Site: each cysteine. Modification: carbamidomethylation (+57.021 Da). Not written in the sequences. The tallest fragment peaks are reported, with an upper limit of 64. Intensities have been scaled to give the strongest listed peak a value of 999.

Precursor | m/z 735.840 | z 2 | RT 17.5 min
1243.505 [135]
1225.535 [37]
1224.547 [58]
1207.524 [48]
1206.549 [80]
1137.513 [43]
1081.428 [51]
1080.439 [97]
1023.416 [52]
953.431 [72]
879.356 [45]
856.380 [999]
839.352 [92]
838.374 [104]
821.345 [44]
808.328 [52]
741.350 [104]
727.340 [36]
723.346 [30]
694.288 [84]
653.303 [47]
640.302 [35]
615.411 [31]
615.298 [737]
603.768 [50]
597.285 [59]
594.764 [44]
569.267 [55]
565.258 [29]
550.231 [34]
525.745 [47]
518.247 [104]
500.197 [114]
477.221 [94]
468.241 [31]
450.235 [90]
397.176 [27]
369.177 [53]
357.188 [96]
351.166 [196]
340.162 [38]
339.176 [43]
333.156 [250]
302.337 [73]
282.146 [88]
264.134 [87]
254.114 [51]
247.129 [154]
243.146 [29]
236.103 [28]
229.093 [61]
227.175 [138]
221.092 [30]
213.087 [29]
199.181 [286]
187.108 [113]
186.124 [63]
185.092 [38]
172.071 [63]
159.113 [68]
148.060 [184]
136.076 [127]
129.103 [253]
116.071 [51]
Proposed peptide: NGGKPDATDPPSSVE (99%)
Modified residues: none
Monoisotopic mass: 1469.6634 Da
Matched intensity: 62%
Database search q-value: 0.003
Neutral mass: 1469.665 Da
Specificity: one end was not made by the enzyme
Residues the ladder does not order: N1-G2, P5-D6
Matched peaks: y1 +E (148.060), y2 +V (247.129), y5 +PSS (518.247), y6 +P (615.298), b2 +NG (172.071), b3 +G (229.093), b4 +K (357.188), b6 +PD (569.267), b7 +A (640.302), b8 +T (741.350), b9 +D (856.380), b10 +P (953.431), b10^2 (477.221), b11^2 +P (525.745), b12 +S (1137.513), b13 +S (1224.547), y6-H2O (597.285), b4-H2O (339.176), b4-NH3 (340.162), b8-H2O (723.346), b9-H2O (838.374), b9-NH3 (839.352), b13-NH3 (1207.524), b13-H2O^2 (603.768), b14-H2O^2 (653.303), int(SV-CO) (159.113), int(PS) (185.092), int(GK) (186.124), int(SV) (187.108), int(PD) (213.087), int(GGK) (243.146), int(PPS-H2O) (264.134), int(PPS) (282.146), int(PPSS) (369.177), int(PDATD) (500.197)

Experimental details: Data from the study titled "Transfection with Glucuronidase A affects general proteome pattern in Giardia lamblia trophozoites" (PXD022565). Organism(s): Giardia duodenalis assemblage B. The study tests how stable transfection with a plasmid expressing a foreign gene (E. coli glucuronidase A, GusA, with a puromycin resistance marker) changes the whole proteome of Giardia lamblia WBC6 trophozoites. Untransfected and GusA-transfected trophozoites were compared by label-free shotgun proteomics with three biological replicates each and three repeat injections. The sample: strain: WBC6; material: trophozoites; genotype: wild type (untransfected); medium: modified TYI-S-33. Proteolysis was carried out with trypsin. Precursors were fragmented using HCD; instrument: Q Exactive HF.